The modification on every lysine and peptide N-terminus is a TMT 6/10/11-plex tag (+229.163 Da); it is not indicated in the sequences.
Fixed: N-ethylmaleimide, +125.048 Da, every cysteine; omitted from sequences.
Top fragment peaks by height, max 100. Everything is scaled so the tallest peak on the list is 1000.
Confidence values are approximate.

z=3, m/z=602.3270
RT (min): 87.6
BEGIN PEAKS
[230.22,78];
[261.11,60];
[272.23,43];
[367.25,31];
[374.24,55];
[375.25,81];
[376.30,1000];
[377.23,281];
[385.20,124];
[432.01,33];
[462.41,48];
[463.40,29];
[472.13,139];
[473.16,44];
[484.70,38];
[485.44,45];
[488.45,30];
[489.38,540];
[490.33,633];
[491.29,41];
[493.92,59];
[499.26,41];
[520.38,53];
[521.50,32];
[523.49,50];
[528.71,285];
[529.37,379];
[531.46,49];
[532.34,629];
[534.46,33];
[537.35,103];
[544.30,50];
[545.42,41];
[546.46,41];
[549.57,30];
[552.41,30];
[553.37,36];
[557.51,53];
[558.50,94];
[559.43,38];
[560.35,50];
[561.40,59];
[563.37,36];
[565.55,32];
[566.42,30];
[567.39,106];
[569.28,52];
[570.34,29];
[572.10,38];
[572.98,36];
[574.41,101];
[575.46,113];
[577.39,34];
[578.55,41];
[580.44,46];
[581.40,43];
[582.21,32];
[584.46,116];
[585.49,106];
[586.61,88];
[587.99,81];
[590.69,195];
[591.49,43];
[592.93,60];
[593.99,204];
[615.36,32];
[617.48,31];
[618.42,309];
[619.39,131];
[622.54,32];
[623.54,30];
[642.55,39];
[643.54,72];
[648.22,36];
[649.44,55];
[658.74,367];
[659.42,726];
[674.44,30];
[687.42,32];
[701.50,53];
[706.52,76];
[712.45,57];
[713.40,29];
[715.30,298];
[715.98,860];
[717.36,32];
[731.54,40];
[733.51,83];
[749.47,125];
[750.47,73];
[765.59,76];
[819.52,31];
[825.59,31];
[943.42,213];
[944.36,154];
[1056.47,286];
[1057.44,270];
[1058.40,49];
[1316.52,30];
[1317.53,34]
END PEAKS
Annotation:
* 376.30 = y1
* 489.38 = y2
* 618.42 = y3
* 749.47 = y4
* 375.25 = y4^2+
* 943.42 = b5
* 472.13 = b5^2+
* 1056.47 = b6
* 528.71 = b6^2+
* 658.74 = b8^2+
* 569.28 = b2-17
* 715.30 = b9^2+ or y9-18^2+
* 377.23 = y1 isotope
* 619.39 = y3 isotope
* 750.47 = y4 isotope
* 944.36 = b5 isotope
Sequences that fit:
1) QCDLEIMEIK | 99%
Molecular formula: C73[13C]8H135N15[15N]2O24S2 | Precursor error: +4.2 ppm | Explained intensity: 36% | Cleavages seen: 5 of 9 | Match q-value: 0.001 | Order not fixed by the main ion series: Q1-E5

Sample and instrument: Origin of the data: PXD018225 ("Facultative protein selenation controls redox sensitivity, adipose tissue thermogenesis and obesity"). Sampled organism(s): Mus musculus. Digested with trypsin. Precursors were fragmented using CID; instrument: LTQ Orbitrap Velos. Fragment masses are of low resolution, good to about 0.5 m/z.